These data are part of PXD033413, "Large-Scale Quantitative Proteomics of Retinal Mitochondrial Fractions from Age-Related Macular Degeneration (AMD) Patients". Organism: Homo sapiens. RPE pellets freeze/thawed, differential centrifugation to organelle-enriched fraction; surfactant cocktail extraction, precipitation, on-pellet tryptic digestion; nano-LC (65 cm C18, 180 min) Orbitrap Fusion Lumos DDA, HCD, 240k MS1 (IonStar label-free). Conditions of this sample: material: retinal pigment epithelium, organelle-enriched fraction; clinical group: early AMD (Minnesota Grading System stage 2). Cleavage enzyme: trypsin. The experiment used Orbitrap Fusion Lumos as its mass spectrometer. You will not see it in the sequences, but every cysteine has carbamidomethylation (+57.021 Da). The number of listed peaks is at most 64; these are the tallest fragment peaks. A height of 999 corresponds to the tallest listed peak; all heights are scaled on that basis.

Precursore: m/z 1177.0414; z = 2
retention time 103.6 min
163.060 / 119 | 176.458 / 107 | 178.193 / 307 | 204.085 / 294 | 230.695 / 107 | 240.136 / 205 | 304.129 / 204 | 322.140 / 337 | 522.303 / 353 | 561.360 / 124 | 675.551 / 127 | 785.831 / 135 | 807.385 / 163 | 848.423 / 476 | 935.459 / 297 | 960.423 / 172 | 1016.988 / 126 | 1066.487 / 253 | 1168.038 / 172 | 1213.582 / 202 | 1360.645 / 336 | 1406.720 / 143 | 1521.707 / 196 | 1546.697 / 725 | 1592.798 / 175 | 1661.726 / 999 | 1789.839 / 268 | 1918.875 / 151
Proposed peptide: YASIEKN(+0.98)GEFFMSPNDFVTR
Conf.: firm
Modifications: deamidation on N7
Error: -2.1 ppm
Share of listed intensity explained: 68%
Backbone bonds with an ion: 11 of 19
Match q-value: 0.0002
Organism: Homo sapiens
Order not fixed by the main ion series: Y1-S3, G8-E9, P14-D16, F17-R20
Fragment assignments: y4 at 522.303, y7 at 848.423, y8 at 935.459, y9 at 1066.487, y10 at 1213.582, y11 at 1360.645, y13 at 1546.697, y14 at 1661.726, y15 at 1789.839, y16 at 1918.875, b3 at 322.140, b7 at 807.385, b3-H2O at 304.129, p-H2O++ at 1168.038